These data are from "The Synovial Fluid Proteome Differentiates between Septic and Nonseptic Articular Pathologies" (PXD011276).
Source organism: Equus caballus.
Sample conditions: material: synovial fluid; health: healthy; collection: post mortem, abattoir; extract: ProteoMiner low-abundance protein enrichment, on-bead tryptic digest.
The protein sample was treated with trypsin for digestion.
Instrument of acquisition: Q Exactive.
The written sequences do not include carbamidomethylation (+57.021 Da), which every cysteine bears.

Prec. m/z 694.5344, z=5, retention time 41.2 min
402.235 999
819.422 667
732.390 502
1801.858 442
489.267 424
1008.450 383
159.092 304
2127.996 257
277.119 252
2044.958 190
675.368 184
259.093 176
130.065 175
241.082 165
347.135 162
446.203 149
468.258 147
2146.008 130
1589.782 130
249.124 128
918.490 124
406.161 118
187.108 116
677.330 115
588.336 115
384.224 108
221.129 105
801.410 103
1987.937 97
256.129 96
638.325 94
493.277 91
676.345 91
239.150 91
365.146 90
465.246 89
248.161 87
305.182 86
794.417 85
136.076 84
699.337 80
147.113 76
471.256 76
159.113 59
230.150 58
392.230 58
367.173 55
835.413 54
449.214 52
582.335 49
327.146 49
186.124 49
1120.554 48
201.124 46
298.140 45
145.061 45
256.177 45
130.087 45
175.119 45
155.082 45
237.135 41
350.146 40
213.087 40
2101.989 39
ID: VRPDSSGHGN[Deamidated]TRPINPDWGTFEEVSGSVSPGTK - 0.80; alternatively VRPDSSGHGNTRPIN[Deamidated]PDWGTFEEVSGSVSPGTK - 0.15
Fragment ions for the first candidate:
402.235 999 y4
819.422 667 y9
732.390 502 y8
1801.858 442 b17
489.267 424 y5
1008.450 383 b10
159.092 304 imm W
2127.996 257 b20-H2O
277.119 252 int. FE
2044.958 190 b19
675.368 184 y7
259.093 176 int. EE
130.065 175 unknown
241.082 165 int. EE-H2O
347.135 162 unknown
446.203 149 unknown
468.258 147 b4
2146.008 130 b20
1589.782 130 b15
249.124 128 int. TF
918.490 124 y10
406.161 118 int. FEE
187.108 116 int. VS
677.330 115 unknown
588.336 115 y6
384.224 108 y4-H2O
221.129 105 int. TF-CO
801.410 103 y9-H2O
1987.937 97 b18
256.129 96 int. PGT
638.325 94 unknown
493.277 91 unknown
676.345 91 unknown
239.150 91 b2-NH3
365.146 90 unknown
465.246 89 unknown
248.161 87 y2
305.182 86 y3
794.417 85 unknown
136.076 84 unknown
699.337 80 b7
147.113 76 y1
471.256 76 y5-H2O
159.113 59 int. VS-CO
230.150 58 y2-H2O
392.230 58 unknown
367.173 55 unknown
835.413 54 b16-NH3++
449.214 52 unknown
582.335 49 unknown
327.146 49 unknown
186.124 49 unknown
1120.554 48 unknown
201.124 46 unknown
298.140 45 unknown
145.061 45 int. SG
256.177 45 b2
130.087 45 y1-NH3
175.119 45 unknown
155.082 45 int. PG
237.135 41 unknown
350.146 40 unknown
213.087 40 int. PD
2101.989 39 unknown